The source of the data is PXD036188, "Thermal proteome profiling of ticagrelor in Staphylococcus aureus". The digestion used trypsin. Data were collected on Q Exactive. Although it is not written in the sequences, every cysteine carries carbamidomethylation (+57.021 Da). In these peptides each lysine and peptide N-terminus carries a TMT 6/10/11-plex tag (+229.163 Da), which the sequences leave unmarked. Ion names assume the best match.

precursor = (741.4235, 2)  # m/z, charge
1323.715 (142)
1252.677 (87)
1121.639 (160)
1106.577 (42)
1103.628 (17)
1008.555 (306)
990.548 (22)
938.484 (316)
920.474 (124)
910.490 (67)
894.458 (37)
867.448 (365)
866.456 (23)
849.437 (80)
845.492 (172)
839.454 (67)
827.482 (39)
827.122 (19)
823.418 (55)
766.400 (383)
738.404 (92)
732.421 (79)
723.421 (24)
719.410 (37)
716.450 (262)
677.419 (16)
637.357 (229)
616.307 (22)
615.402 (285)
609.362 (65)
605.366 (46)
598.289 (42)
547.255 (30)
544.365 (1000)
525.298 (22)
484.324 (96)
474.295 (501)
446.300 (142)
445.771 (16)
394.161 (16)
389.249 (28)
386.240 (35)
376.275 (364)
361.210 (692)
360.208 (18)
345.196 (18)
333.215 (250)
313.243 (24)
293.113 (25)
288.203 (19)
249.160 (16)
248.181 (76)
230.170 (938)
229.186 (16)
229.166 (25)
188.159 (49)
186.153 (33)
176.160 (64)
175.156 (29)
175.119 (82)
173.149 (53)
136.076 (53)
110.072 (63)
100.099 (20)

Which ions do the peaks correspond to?
y1 (376.275), y3 (544.365), y4 (615.402), y5 (716.450), y6 (845.492), y7 (1008.555), y8 (1121.639), b1 (361.210), b2 (474.295), b3 (637.357), b4 (766.400), b5 (867.448), b6 (938.484), b8 (1106.577), y6-H2O (827.482), y7-H2O (990.548), y8-H2O (1103.628), b5-H2O (849.437), b6-H2O (920.474), a1 (333.215), a2 (446.300), a3 (609.362), a4 (738.404), a5 (839.454), a6 (910.490), precursor-H2O++ (732.421), int YE (293.113), int YET (394.161), imm(Y) (136.076), whole tag (230.170)

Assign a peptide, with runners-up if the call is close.
MIYETAPAK
ID confidence: 0.99

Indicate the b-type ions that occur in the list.
b1, b2, b3, b4, b5, b6 and b8.

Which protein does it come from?
Putative 4-diphosphocytidyl-2-C-methyl-D-erythritol kinase (SAV0495, P65180), residues 1 to 9.